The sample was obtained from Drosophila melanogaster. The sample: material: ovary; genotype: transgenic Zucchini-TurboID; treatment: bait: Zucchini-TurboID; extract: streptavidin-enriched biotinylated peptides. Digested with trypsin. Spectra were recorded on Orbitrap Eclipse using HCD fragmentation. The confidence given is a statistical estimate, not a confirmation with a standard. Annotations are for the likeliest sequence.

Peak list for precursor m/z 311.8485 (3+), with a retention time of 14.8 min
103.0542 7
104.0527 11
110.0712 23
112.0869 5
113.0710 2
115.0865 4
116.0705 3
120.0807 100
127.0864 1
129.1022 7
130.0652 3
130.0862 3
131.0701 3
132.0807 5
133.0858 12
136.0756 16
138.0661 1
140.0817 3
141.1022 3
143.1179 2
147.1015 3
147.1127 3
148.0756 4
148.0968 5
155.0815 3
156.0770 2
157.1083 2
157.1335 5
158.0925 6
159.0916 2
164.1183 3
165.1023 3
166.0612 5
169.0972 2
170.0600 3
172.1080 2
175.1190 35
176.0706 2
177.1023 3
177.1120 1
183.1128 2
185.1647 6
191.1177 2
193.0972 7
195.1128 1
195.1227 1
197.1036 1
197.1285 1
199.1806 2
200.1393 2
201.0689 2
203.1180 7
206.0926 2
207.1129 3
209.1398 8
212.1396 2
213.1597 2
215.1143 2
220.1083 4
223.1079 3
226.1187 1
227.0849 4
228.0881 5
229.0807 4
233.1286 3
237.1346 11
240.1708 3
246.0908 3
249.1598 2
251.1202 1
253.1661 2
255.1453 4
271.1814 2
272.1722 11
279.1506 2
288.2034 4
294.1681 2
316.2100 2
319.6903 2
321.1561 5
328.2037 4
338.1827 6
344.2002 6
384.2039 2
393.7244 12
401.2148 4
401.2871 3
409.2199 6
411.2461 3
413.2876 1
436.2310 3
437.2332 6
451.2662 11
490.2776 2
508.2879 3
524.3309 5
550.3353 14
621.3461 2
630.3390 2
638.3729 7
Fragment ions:
- imm H, 110.0712
- imm R-NH3, 112.0869
- imm F, 120.0807
- imm Y, 136.0756
- y1-H2O, 157.1083
- y1-NH3, 158.0925
- y1, 175.1190
- internal VI-CO, 185.1647
- internal VH-CO, 209.1398
- internal VI, 213.1597
- internal VH, 237.1346
- y2-NH3, 321.1561
- y2, 338.1827
- y5^2, 344.2002
- b3, 384.2039
- y3, 451.2662
- y4, 550.3353
Top candidate: FVHVIYR
Estimated confidence: almost certain
Mods: none | Formula: C46H68N12O9 | Calculated mass: 932.5232 Da | Mass error: +0.5 ppm | Matched intensity: 47% | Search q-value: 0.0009 | Source protein: acid phosphatase (Acph-1, Q8I0P9) | Protein positions: 67-73 | Order taken from the database: F1-V2